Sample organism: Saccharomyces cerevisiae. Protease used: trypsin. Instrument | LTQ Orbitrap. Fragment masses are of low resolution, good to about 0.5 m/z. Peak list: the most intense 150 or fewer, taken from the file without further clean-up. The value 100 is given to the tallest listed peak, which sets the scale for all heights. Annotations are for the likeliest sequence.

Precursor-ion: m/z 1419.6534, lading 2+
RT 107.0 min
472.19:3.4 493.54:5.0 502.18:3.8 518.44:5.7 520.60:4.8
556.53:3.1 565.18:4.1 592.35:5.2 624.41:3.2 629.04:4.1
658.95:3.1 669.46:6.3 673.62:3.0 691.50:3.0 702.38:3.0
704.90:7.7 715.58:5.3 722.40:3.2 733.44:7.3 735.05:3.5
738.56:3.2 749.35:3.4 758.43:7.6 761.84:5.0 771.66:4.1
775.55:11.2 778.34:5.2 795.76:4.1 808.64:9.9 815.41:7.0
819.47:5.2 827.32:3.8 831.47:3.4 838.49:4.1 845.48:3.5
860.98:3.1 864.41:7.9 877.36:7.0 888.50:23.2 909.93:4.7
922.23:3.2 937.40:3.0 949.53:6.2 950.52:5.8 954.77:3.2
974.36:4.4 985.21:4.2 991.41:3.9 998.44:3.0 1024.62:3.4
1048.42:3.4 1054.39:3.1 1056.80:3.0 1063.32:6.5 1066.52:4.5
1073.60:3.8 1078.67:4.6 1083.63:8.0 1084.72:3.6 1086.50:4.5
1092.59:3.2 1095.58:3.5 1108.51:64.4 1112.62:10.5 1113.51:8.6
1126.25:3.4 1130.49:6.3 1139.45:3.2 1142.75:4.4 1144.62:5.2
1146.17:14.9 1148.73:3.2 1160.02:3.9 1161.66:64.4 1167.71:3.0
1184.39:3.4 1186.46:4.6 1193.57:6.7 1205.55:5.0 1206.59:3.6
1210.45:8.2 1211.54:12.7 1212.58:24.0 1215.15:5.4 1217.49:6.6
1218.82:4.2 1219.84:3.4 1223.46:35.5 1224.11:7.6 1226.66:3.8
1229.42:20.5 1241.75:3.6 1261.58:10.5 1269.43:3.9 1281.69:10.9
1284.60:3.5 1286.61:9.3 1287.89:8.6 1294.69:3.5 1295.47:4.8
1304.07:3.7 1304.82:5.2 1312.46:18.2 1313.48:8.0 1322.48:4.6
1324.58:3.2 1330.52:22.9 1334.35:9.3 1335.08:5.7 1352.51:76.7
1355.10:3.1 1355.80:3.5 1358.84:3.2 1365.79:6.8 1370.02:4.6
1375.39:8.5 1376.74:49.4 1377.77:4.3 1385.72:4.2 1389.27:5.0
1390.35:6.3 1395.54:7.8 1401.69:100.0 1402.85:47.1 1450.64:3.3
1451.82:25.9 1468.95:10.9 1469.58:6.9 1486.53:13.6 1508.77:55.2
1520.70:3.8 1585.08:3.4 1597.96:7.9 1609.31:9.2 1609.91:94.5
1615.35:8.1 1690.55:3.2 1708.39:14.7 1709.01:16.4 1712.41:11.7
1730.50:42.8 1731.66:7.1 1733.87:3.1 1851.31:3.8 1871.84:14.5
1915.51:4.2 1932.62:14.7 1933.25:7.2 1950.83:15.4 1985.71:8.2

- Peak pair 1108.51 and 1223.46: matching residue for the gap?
  For a gap of 114.95, the match is aspartate (D), with residue mass 115.03.

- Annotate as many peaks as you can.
  m/z 775.55: y6
m/z 888.50: y7 +I
m/z 1108.51: y9 +GY
m/z 1223.46: y10 +D
m/z 1352.51: y11 +E
m/z 1451.82: y12 +V
m/z 1508.77: y13 +G
m/z 1609.91: y14 +T
m/z 1709.01: y15 +V
m/z 1871.84: y16 +Y
m/z 1985.71: y17 +N
m/z 1146.17: y20(2+) +FTG
m/z 1281.69: y23(2+) +DGV
m/z 1130.49: b10
m/z 1229.42: b11 +V
m/z 1330.52: b12 +T
m/z 1486.53: b14 +GV
m/z 1730.50: b16 +ED
m/z 1950.83: b18 +GY
m/z 1205.55: y10-H2O
m/z 778.34: b7-H2O
m/z 1211.54: b11-H2O
m/z 1212.58: b11-NH3
m/z 1312.46: b12-H2O
m/z 1469.58: b14-NH3
m/z 1932.62: b18-H2O
m/z 1731.66: b16+i

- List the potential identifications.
  FEDGVFTGNYVTGVEDGYIQELEEK (99%)

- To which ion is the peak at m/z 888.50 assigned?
  m/z 888.50: y7, the last 7 residues (IQELEEK), charge 1+.

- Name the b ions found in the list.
  b10, b11, b12, b14, b16 and b18.

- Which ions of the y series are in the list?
  y6, y7, y9, y10, y11, y12, y13, y14, y15, y16, y17, y20 and y23.

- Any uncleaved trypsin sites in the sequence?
  None.